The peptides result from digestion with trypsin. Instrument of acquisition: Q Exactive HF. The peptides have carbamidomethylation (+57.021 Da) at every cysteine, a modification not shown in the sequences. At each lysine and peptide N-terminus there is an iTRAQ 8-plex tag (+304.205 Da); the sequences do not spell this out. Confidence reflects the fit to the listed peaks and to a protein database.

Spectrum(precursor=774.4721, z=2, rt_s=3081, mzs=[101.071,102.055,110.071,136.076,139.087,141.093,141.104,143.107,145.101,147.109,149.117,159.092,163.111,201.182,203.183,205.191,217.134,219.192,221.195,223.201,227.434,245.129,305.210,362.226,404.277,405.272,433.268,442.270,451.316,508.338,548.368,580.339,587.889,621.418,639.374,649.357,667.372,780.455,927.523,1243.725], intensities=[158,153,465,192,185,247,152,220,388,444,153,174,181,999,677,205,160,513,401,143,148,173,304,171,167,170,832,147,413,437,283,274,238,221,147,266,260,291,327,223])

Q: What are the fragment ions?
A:
m/z 451.32: y_1
m/z 508.34: y_2
m/z 621.42: y_3
m/z 433.27: b_1
m/z 580.34: b_2
m/z 667.37: b_3
m/z 780.46: b_4
m/z 927.52: b_5
m/z 649.36: b_3-H2O
m/z 405.27: a_1
m/z 639.37: a_3
m/z 101.07: immonium Q
m/z 305.21: whole tag

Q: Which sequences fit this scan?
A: QFSLFLGK 0.99

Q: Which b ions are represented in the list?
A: b1, b2, b3, b4 and b5.